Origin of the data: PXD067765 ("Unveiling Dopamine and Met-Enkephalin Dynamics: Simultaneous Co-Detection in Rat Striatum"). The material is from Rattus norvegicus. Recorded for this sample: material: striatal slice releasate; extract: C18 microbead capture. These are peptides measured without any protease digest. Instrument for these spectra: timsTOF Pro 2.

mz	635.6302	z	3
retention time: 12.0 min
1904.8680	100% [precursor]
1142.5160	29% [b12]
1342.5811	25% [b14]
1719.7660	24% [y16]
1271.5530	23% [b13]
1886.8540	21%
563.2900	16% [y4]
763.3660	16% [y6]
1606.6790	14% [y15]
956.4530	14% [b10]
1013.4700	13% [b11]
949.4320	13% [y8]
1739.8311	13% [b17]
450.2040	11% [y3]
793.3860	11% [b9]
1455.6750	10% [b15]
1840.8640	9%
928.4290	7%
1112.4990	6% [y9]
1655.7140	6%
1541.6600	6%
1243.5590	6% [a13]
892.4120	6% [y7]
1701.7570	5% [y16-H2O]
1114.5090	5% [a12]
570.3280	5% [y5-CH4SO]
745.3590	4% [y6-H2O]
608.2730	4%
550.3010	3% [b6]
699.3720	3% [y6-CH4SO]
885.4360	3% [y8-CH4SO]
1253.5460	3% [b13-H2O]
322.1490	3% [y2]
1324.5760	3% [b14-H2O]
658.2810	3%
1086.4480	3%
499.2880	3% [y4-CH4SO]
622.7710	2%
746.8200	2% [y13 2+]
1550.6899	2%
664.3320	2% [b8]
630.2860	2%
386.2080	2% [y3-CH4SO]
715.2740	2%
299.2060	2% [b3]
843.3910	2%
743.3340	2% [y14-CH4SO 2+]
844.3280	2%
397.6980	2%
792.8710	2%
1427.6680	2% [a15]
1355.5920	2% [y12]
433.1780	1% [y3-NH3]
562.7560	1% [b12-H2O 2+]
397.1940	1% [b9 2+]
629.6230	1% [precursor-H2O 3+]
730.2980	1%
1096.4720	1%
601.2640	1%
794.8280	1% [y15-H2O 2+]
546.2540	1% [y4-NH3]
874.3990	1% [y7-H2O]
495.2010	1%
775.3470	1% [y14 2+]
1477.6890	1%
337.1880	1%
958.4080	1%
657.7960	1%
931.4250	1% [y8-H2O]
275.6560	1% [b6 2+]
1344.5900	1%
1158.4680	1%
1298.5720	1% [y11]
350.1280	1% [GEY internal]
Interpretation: GKIGGHGGEYGEEALQRM[Oxidation] 99%
PTMs: oxidation on M18 | Calculated mass: 1903.8847 Da | Precursor mass error: -8.3 ppm | Share of listed intensity explained: 83% | Backbone bonds with an ion: 16 of 17 | Order not shown by the fragments: G1-K2